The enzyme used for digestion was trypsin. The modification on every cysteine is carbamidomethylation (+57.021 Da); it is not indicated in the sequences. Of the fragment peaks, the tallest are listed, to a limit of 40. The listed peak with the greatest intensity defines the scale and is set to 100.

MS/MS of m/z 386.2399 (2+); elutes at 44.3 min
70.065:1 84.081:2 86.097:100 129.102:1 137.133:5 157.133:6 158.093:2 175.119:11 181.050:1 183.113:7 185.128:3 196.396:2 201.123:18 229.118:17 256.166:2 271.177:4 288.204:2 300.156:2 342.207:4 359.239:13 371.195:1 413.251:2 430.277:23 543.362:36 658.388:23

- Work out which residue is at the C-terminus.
  Residue: arginine (R).

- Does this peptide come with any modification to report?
  No modifications to list.

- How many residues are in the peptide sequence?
  Number of residues: 7.

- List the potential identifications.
  IDLAALR (firm, 99%)

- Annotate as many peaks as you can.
  175.119 = y1+ +R, 288.204 = y2+ +L, 359.239 = y3+ +A, 430.277 = y4+ +A, 543.362 = y5+ +L, 658.388 = y6+ +D, 229.118 = b2+ +ID, 158.093 = y1-NH3+, 271.177 = y2-NH3+, 413.251 = y4-NH3+, 201.123 = a2+, 157.133 = internal LA-CO, 185.128 = internal LA, 256.166 = internal LAA, 300.156 = internal DLA, 371.195 = internal DLAA, 86.097 = immonium L/I

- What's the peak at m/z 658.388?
  For m/z 658.388, the assignment is y6+: the last 6 residues (DLAALR), charge 1+.

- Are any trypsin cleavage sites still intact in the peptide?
  Count: 0.

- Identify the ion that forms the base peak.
  That peak, m/z 86.097, is immonium L/I: the immonium ion of leucine or isoleucine.